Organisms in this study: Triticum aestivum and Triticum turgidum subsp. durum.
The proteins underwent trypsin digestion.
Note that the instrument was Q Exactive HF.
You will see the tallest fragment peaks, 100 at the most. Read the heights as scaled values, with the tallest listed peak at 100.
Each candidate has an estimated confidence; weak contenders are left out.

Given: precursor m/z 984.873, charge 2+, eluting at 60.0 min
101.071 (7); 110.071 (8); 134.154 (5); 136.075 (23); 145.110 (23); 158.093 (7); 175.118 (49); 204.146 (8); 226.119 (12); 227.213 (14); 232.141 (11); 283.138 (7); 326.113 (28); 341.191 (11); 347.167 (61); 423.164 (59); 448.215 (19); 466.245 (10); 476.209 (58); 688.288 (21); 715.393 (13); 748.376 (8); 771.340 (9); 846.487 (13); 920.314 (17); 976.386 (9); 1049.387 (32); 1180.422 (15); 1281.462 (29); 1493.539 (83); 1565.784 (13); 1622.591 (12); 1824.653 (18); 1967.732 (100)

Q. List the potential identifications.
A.
  [iTRAQ4plex]-SDEPDTMEYC[Methylthio]NLGC[Methylthio]R: 0.99

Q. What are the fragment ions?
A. 1493.539 -> y12; 347.167 -> b2; 476.209 -> b3; 175.118 -> y1; 1049.387 -> y8; 1281.462 -> y10; 145.110 -> tag ion; 136.075 -> imm. Y; 688.288 -> b5; 448.215 -> a3; 920.314 -> y7; 1180.422 -> y9; 1622.591 -> y13; 232.141 -> b1; 771.340 -> b6-H2O; 204.146 -> a1; 158.093 -> y1-NH3

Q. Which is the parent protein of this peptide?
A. Purothionin A-1 (THI1.3, P01543, Triticum aestivum), residues 79 to 93; number of other genes with the same peptide: 1.

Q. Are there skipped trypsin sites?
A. It has none.

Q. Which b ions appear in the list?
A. b1, b2, b3 and b5.

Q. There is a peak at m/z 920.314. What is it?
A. For m/z 920.314, the assignment is y7: the last 7 residues (YCNLGCR), charge 1+.